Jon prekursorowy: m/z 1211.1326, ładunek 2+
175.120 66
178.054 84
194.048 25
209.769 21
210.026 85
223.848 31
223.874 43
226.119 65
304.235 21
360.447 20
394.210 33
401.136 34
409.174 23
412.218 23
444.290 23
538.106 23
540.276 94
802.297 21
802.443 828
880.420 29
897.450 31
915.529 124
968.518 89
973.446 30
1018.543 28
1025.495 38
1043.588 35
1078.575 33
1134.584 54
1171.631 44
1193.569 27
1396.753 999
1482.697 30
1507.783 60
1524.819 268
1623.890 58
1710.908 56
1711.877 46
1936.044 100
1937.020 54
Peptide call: LNNGSPQSVQPQQQIPSSSGVLR - secure, 99%
Mods: none
Chemical formula: C101H169N33O36
Mass error: +4.1 ppm
Explained intensity: 80%
Bonds covered: 11 of 22
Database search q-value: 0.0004
Organism: Saccharomyces cerevisiae
Observed mass: 2420.251 Da
Fragment annotation: {"1396.753": "y13", "802.443": "y8", "1524.819": "y14", "915.529": "y9", "1936.044": "y18", "540.276": "internal-PQSVQ", "968.518": "y18²⁺", "175.120": "y1", "226.119": "internal-PQ", "1507.783": "y14-NH3", "1623.890": "y15", "1710.908": "y16", "1171.631": "y11", "1025.495": "b10", "1043.588": "y10", "897.450": "b9", "880.420": "b9-NH3", "444.290": "y4", "412.218": "internal-PQSV"}

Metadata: The study's record names Chlamydomonas reinhardtii and Saccharomyces cerevisiae. Sample details: material: cell lysate; medium: full medium with 2% glucose; extract: GFP-Trap co-immunoprecipitation, on-bead tryptic digest. The digest was prepared with trypsin. The instrument was Q Exactive HF. Charge deconvolution was applied to those fragments whose charge was readable.